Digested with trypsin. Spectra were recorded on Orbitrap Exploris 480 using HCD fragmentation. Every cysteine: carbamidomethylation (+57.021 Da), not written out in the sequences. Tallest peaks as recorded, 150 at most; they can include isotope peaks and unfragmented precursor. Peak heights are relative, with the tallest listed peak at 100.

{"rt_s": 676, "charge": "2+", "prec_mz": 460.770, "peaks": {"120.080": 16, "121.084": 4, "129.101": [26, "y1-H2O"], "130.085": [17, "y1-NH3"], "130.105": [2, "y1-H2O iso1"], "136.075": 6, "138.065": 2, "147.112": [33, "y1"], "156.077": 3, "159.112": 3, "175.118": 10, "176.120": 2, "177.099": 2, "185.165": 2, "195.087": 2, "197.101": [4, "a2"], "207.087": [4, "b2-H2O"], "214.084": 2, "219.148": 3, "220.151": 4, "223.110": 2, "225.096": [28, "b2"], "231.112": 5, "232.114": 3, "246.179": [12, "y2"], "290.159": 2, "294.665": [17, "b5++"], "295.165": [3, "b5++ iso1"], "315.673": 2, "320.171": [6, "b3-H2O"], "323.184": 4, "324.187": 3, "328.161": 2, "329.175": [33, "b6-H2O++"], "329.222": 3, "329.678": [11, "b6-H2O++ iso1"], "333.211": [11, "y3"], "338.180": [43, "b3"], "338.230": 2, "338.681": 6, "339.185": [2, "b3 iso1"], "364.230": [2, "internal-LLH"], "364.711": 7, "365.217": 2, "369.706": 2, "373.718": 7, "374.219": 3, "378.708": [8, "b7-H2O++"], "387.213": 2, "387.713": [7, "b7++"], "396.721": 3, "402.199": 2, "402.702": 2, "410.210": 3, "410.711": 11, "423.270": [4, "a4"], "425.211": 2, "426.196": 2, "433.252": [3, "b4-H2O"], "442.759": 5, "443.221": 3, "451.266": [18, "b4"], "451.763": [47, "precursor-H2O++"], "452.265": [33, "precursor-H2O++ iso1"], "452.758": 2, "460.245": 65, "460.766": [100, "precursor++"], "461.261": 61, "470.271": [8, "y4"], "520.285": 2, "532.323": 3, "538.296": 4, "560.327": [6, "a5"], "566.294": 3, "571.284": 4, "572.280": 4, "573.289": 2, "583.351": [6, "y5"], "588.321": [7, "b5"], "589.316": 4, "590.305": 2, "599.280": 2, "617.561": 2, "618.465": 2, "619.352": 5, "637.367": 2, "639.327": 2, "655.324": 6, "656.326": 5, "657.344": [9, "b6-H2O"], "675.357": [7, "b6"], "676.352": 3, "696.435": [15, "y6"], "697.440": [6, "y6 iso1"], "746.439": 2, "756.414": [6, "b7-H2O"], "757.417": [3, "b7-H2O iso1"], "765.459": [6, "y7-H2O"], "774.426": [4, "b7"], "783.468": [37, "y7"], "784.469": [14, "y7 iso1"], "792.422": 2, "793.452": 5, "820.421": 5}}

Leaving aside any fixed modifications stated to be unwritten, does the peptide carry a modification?
No reportable modification.

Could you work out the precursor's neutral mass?
The neutral mass is 919.525 Da, from (m/z − 1.00728) × 2.

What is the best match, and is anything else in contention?
HSLLHSVK
Certainty: 99%

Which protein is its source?
Structural maintenance of chromosomes protein 1 (him-1, O01789), residues 941 to 948.